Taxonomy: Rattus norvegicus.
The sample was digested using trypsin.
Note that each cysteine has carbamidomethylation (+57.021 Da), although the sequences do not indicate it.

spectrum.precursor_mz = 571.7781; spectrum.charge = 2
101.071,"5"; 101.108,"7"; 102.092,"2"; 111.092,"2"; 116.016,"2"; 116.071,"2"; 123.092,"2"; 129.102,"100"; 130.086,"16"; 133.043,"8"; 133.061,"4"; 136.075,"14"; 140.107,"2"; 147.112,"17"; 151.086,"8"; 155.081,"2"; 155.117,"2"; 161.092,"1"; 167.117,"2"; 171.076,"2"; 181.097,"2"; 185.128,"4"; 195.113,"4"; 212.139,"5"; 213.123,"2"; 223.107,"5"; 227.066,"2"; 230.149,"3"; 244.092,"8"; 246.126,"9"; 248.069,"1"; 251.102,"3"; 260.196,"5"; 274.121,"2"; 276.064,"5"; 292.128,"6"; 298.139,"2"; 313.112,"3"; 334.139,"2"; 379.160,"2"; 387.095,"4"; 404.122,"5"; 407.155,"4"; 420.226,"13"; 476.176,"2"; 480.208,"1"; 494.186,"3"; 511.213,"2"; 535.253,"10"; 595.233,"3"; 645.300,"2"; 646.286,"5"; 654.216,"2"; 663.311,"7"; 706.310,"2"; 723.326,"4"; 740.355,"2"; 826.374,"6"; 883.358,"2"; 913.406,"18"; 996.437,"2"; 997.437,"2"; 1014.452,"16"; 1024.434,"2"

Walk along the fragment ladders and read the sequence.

The precursor is at m/z 571.7781, its charge is 2+, and its neutral mass is 1141.542 Da.

y ladder from the C-terminus, baseline water + proton = 19.018:
y1 147.112: +128.094 = K
y2 260.196: +113.084 = L/I
y3 420.226: +160.030 = C(+57.02)
y4 535.253: +115.027 = D
y5 663.311: +128.058 = Q
y6 826.374: +163.063 = Y
y7 913.406: +87.032 = S
y8 1014.452: +101.046 = T
Delta (MH+ - last y): 128.10 = K

b series (read from the N-terminus; start 1.007, a proton):
b2 230.149: +229.142 = a gap that may be K + T (this step gives no order)
b? 723.326: +493.177 = unidentified residues
b? 883.358: +160.032 = C(+57.02)
b? 996.437: +113.079 = L/I
Spacing between the final b ion and MH+ minus water: 128.10 = K

Match: KTSYQDCIK, calculated mass 1141.544 Da. The masses do not tell L from I, so that choice is not read from the ladders.

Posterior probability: 99%
Matched peaks: 147.112 (y(1)), 260.196 (y(2)), 420.226 (y(3)), 535.253 (y(4)), 663.311 (y(5)), 826.374 (y(6)), 913.406 (y(7)), 1014.452 (y(8)), 230.149 (b(2)), 723.326 (b(6)), 883.358 (b(7)), 996.437 (b(8)), 129.102 (y(1)-H2O), 130.086 (y(1)-NH3), 645.300 (y(5)-H2O), 646.286 (y(5)-NH3), 212.139 (b(2)-H2O), 213.123 (b(2)-NH3), 101.108 (a(1)), 223.107 (internal SY-CO), 244.092 (internal QD), 246.126 (internal CI-CO), 248.069 (internal DC-CO), 251.102 (internal SY), 274.121 (internal CI), 276.064 (internal DC), 292.128 (internal YQ), 379.160 (internal SYQ), 404.122 (internal QDC), 407.155 (internal YQD), 480.208 (internal TSYQ), 494.186 (internal SYQD), 101.071 (Imm-Q), 133.043 (Imm-C(cam)), 136.075 (Imm-Y), 997.437 (b(8) M+1)